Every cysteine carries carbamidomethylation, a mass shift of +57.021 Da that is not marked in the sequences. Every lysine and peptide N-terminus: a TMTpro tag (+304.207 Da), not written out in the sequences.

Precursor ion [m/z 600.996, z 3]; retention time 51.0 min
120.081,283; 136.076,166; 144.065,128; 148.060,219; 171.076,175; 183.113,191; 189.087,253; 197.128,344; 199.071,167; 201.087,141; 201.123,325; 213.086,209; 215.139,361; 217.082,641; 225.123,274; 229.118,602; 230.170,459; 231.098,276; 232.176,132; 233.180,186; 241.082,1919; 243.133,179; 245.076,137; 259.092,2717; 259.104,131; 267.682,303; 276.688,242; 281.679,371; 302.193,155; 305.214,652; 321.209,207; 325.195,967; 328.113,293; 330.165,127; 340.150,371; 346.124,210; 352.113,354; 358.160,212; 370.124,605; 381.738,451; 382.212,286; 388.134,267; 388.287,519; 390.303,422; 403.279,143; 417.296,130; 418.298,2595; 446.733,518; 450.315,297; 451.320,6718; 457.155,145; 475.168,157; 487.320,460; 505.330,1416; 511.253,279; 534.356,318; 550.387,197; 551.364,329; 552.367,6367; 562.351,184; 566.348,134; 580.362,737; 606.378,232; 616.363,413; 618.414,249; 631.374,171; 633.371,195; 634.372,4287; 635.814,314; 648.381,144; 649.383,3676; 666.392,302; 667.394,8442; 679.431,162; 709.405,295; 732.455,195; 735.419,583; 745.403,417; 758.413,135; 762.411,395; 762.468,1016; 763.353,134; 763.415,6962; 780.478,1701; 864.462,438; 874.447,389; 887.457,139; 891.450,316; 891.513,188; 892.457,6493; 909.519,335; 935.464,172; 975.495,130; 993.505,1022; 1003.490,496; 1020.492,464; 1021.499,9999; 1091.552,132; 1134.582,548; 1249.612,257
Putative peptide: ISEEEELDTK (prob. 99%)
Modified residues: only the fixed ones
Elemental formula: C65[13C]14H131N13[15N]4O29
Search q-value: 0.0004
Protein: Astrocytic phosphoprotein PEA-15 (Pea15, Q62048)
Position in protein: 89-98
Order taken from the database: none
Assigned peaks:
189.087: int. SE-CO
199.071: int. SE-H2O
201.123: int. LD-CO
215.139: int. EL-CO
217.082: int. SE
225.123: int. EL-H2O
229.118: int. LD
231.098: int. EE-CO
241.082: int. EE-H2O
243.133: int. EL
259.092: int. EE
267.682: y2-H2O++
276.688: y2++
305.214: whole tag
325.195: y3-H2O++
328.113: int. SEE-H2O
330.165: int. LDT
340.150: int. ELD-H2O
346.124: int. SEE
358.160: int. ELD
370.124: int. EEE-H2O
381.738: y4-H2O++
388.134: int. EEE
390.303: a1
418.298: b1
451.320: y1
475.168: int. SEEE
487.320: b2-H2O
505.330: b2
534.356: y2-H2O
552.367: y2
606.378: a3
616.363: b3-H2O
634.372: b3
649.383: y3-H2O
667.394: y3
735.419: a4
745.403: b4-H2O
762.468: y4-H2O
763.415: b4
780.478: y4
864.462: a5
874.447: b5-H2O
891.513: y5-H2O
892.457: b5
909.519: y5
993.505: a6
1003.490: b6-H2O
1021.499: b6
1134.582: b7
1249.612: b8

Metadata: The biological source of the sample is Mus musculus. Sample conditions: extract: streptavidin-enriched biotinylated proteins; fraction: fraction 1. The digestion used trypsin. Ion dissociation was performed by HCD.